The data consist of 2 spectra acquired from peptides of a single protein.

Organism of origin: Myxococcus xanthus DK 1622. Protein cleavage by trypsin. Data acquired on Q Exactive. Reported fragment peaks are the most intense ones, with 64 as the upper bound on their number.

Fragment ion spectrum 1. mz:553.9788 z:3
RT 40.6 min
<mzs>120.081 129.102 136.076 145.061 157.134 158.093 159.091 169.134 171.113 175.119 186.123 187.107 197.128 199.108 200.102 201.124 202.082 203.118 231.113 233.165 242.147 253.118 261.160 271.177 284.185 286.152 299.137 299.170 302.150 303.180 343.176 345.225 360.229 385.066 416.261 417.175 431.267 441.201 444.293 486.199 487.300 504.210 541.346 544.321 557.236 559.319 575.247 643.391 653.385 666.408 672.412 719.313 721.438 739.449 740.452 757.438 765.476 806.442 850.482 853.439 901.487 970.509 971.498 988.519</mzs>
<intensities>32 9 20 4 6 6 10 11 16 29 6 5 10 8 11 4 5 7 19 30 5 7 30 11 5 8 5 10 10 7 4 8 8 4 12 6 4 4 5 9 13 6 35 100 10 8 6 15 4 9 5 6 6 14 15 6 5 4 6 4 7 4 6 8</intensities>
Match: IFVAQLSGSNVGALQR
Reliability: 0.99
Not ruled out: none in contention
Peaks accounted for: 120.08 -> immonium F; 145.06 -> int SG; 158.09 -> y1-17; 171.11 -> int VA; 175.12 -> y1; 200.10 -> int AQ; 201.12 -> int LS; 202.08 -> int SN; 233.17 -> a2; 261.16 -> b2; 286.15 -> y2-17; 299.17 -> int VAQ; 303.18 -> y2; 360.23 -> b3; 416.26 -> y3; 431.27 -> b4; 487.30 -> y4; 544.32 -> y5; 643.39 -> y6; 672.41 -> b6; 757.44 -> y7; 901.49 -> y9; 970.51 -> y10-18; 971.50 -> y10-17; 988.52 -> y10

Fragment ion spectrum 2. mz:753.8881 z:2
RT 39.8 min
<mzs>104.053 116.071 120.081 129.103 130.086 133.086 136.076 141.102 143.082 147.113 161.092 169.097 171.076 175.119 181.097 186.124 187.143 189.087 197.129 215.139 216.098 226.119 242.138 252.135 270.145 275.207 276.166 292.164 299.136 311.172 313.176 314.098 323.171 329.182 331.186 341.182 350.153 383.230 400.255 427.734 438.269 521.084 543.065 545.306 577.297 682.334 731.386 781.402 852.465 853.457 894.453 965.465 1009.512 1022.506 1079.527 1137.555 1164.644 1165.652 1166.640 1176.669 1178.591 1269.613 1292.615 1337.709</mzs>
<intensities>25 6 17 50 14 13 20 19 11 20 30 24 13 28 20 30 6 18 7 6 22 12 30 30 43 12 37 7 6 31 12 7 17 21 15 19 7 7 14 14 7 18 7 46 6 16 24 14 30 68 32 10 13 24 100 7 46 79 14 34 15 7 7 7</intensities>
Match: LTNVGGAYWPSVSR
Reliability: 0.99
Not ruled out: none in contention
Peaks accounted for: 136.08 -> immonium Y; 175.12 -> y1; 187.14 -> a2; 197.13 -> b2-18; 215.14 -> b2; 311.17 -> b3-18; 329.18 -> b3; 545.31 -> y5; 731.39 -> y6; 894.45 -> y7; 1022.51 -> y9; 1079.53 -> y10; 1178.59 -> y11

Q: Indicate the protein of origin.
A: Lipoprotein (MXAN_0283, Q1DFL0).

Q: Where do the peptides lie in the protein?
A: LTNVGGAYWPSVSR (68-81), IFVAQLSGSNVGALQR (247-262).

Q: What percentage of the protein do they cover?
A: The protein has 320 residues and they cover 30 of them (9%).